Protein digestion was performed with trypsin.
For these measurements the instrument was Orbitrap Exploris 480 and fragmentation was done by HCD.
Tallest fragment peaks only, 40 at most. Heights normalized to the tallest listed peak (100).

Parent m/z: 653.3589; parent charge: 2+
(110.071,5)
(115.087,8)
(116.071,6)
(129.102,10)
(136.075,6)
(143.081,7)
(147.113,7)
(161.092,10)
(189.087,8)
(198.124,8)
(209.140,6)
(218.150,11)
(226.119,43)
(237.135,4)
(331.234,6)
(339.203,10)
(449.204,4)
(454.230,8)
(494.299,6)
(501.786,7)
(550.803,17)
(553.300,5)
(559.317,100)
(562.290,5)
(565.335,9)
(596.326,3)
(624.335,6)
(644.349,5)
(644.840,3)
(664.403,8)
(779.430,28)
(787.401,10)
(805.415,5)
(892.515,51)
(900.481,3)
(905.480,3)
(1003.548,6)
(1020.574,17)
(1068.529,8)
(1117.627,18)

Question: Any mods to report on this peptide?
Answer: Nope.

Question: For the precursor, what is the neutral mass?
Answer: By the relation M = (m/z − 1.00728) × 2, M is 1304.703 Da.

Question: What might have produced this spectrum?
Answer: STPQIDVAYIAK 0.99

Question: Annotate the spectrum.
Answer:
559.317	y10^2
892.515	y8
226.119	internal PQ
779.430	y7
1117.627	y10
550.803	y10-NH3^2
1020.574	y9
218.150	y2
161.092	a2
129.102	y1-H2O
339.203	internal PQI
565.335	y5
198.124	internal PQ-CO
454.230	internal PQID
189.087	b2
664.403	y6
501.786	y9-H2O^2
147.113	y1
136.075	Y immonium
494.299	y4
331.234	y3
624.335	internal PQIDVA
1003.548	y9-NH3
644.349	prec-H2O^2
553.300	internal PQIDV
449.204	internal DVAY
644.840	prec-NH3^2